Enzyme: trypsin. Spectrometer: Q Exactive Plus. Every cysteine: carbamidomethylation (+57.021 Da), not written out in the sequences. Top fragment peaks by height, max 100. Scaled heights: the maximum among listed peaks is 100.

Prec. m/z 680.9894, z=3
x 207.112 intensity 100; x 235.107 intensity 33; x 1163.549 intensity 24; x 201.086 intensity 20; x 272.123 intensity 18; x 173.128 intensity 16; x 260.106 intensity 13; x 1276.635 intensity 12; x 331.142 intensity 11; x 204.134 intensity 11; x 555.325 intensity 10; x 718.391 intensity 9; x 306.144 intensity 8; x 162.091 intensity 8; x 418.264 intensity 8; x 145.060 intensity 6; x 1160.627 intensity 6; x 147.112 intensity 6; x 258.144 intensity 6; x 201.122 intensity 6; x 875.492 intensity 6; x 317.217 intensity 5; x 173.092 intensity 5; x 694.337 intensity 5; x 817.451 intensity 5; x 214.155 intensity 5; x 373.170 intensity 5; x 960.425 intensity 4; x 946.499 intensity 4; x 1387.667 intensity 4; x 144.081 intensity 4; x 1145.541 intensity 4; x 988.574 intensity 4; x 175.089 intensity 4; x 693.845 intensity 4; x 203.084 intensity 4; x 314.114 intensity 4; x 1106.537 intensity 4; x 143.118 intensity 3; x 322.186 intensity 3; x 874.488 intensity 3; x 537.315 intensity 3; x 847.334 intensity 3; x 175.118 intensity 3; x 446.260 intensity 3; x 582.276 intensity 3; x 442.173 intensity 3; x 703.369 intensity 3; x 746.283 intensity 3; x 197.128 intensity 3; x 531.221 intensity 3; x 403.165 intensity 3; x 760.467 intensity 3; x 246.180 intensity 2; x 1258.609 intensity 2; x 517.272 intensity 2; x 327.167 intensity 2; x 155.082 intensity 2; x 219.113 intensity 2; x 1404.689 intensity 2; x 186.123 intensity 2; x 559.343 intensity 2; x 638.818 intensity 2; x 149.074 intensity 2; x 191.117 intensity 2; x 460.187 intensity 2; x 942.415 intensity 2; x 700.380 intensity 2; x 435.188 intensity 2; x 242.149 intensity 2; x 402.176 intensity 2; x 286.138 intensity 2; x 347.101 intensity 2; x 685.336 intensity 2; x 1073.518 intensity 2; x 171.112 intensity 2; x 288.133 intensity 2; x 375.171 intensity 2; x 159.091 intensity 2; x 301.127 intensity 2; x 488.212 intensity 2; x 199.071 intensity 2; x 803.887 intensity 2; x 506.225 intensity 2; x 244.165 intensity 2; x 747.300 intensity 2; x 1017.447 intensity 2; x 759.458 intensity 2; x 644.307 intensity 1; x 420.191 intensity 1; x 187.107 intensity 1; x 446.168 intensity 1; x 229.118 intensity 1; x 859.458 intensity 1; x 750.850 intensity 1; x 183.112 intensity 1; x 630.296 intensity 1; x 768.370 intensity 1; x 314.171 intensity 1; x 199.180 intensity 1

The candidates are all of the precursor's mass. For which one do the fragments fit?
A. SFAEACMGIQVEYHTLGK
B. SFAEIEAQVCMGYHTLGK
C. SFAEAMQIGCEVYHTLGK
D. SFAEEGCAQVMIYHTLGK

The answer is C, SFAEAMQIGCEVYHTLGK. How many b and y ions does each candidate match? 13 for A, 10 for B, 20 for C and 10 for D.

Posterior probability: 99%
Peak annotations: 143.118 internal IG-CO; 147.112 y1; 171.112 internal IG; 173.092 internal AE-CO; 175.089 internal AM-CO; 186.123 y2-H2O; 187.107 y2-NH3; 191.117 internal FA-CO; 201.086 internal AE; 201.122 y4-NH3++; 203.084 internal AM; 204.134 y2; 207.112 a2; 214.155 internal QI-CO; 219.113 internal FA; 229.118 internal EV; 235.107 b2; 242.149 internal QI; 260.106 internal MQ; 272.123 internal AEA; 288.133 b3-H2O; 301.127 internal YH; 306.144 b3; 317.217 y3; 331.142 internal AMQ; 347.101 internal GCE; 402.176 internal YHT; 403.165 internal AEAM; 418.264 y4; 435.188 b4; 446.168 internal GCEV; 460.187 internal EAMQ; 488.212 b5-H2O; 506.225 b5; 537.315 y5-H2O; 555.325 y5; 582.276 y10++; 638.818 y11++; 693.845 y12-H2O++; 694.337 y12-NH3++; 700.380 y6-H2O; 718.391 y6; 768.370 y13++; 803.887 y14++; 817.451 y7; 946.499 y8; 1106.537 y9; 1145.541 y10-H2O; 1163.549 y10; 1258.609 y11-H2O; 1276.635 y11; 1387.667 y12-NH3; 1404.689 y12